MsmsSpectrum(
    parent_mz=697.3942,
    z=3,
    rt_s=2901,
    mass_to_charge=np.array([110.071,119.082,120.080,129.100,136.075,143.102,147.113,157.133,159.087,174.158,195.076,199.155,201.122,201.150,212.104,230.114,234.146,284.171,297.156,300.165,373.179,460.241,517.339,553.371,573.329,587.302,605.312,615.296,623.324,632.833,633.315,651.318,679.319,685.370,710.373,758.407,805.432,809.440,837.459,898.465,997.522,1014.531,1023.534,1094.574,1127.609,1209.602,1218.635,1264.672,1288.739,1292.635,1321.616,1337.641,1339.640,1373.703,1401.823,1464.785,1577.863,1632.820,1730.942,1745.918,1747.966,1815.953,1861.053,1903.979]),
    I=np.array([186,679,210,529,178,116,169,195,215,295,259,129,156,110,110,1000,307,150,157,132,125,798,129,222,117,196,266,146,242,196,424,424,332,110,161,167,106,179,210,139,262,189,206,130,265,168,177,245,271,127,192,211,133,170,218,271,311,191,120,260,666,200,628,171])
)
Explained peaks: y1 +K 147.113 | y2 +S 234.146 | y4 +PE 460.241 | y5 +L 573.329 | y7 +AN 758.407 | y9 +QQ 1014.531 | y10 +L 1127.609 | y11 +H 1264.672 | y11^2 632.833 | y13 +SL 1464.785 | y14 +L 1577.863 | y16 +GL 1747.966 | y17 +L 1861.053 | b2 +TQ 230.114 | y15-NH3^2 837.459 | y16-NH3 1730.942 | b2-H2O 212.104 | imm(H) 110.071
Candidate: TQLGLLSLHLQQANLPESK 0.99
Modified residues: none; Molecular formula: C92H156N26O29; Monoisotopic mass: 2089.1532 Da; Cleavages seen: 12 of 18; Measured neutral mass: 2089.161 Da

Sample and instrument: Protease: trypsin.